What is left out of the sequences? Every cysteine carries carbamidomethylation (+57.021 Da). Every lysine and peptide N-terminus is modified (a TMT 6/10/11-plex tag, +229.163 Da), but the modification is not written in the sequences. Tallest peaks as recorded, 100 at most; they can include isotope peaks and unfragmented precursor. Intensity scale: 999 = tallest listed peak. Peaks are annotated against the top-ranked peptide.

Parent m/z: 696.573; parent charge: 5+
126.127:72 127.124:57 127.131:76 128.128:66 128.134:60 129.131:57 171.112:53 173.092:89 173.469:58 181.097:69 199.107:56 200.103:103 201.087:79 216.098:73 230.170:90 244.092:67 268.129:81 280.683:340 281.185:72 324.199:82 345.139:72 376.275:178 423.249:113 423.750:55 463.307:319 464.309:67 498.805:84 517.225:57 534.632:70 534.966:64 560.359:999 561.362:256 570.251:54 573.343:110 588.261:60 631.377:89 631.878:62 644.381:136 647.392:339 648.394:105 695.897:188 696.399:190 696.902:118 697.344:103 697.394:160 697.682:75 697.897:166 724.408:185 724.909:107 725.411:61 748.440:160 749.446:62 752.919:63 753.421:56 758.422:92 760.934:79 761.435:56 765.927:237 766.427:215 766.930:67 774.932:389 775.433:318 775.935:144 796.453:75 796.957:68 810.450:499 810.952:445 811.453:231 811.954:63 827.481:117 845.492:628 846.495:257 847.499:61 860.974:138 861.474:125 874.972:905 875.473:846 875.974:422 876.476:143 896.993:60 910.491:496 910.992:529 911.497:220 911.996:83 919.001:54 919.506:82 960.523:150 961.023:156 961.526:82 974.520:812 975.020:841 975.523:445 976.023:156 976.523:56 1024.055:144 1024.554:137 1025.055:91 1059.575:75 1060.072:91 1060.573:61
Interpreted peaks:
126.127: tag reporter
127.124: tag reporter
127.131: tag reporter
128.128: tag reporter
128.134: tag reporter
129.131: tag reporter
171.112: int. VA
173.092: int. TA
181.097: int. PT-H2O
199.107: int. PT
200.103: int. AQ
201.087: int. EA
216.098: int. TN
230.170: whole tag
244.092: int. NE
280.683: y3++
281.185: y3++ iso1
324.199: y4++
345.139: int. TNE
376.275: y1
423.249: y6++
423.750: y6++ iso1
463.307: y2
464.309: y2 iso1
498.805: b7++
560.359: y3
561.362: y3 iso1
573.343: b3
631.377: b10++
631.878: b10++ iso1
644.381: b4
647.392: y4
648.394: y4 iso1
724.408: b12++
724.909: b12++ iso1
725.411: b12++ iso2
748.440: y5
749.446: y5 iso1
765.927: b13-H2O++
766.427: b13-H2O++ iso1
766.930: b13-H2O++ iso2
774.932: b13++
775.433: b13++ iso1
775.935: b13++ iso2
810.450: b14++
810.952: b14++ iso1
811.453: b14++ iso2
811.954: b14++ iso3
827.481: y6-H2O
845.492: y6
846.495: y6 iso1
847.499: y6 iso2
874.972: b15++
875.473: b15++ iso1
875.974: b15++ iso2
876.476: b15++ iso3
910.491: b16++
910.992: b16++ iso1
911.497: b16++ iso2
911.996: b16++ iso3
1024.055: b18++
1024.554: b18++ iso1
1025.055: b18++ iso2
1059.575: b19++
1060.072: b19++ iso1
1060.573: b19++ iso2
Leading candidate: TLEAPVRPPAEGTAEAQVATATNEPTSPSK
Chance of being right: 0.99
Alternative assignments: nothing close
Mods: only the fixed ones
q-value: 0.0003
Observed mass: 3477.829 Da
Order not fixed by the main ion series: T1-E3, P5-R7, P8-A10, E11-G12, Q17-V18, T20-E24

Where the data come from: This one is from Thermochaetoides thermophila. Conditions of this sample: strain: CGMCC 3.17990; material: mycelium; medium: CCM medium; time: 3 days growth; temperature: 30, 50 and 55 °C mixed in one TMT set; fraction: 12. Protein cleavage by trypsin. The fragmentation method was HCD, and the measurements were made on Q Exactive Plus.